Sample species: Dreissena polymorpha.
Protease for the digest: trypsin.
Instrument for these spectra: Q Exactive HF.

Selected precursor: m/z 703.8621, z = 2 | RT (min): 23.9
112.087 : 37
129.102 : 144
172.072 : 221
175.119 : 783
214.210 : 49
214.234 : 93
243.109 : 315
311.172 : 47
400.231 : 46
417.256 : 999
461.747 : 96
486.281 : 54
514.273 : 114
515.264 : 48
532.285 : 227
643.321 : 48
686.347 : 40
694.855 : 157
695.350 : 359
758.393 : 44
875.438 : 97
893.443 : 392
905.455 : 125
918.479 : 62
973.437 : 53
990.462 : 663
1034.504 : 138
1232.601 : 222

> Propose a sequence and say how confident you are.
GNALEFSRN(+0.98)GGKR - confident

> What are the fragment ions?
112.087 [immonium R-NH3], 172.072 [b2], 175.119 [y1], 243.109 [b3], 400.231 [y4-NH3], 417.256 [y4], 461.747 [y8++], 532.285 [y5], 694.855 [parent-H2O++], 695.350 [parent-NH3++], 758.393 [y7-NH3], 875.438 [b8], 905.455 [y8-NH3], 973.437 [b9-NH3], 990.462 [b9], 1034.504 [y9-NH3], 1232.601 [b12]

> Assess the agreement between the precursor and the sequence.
The error is +2.4 ppm relative to the theoretical m/z of 703.8604.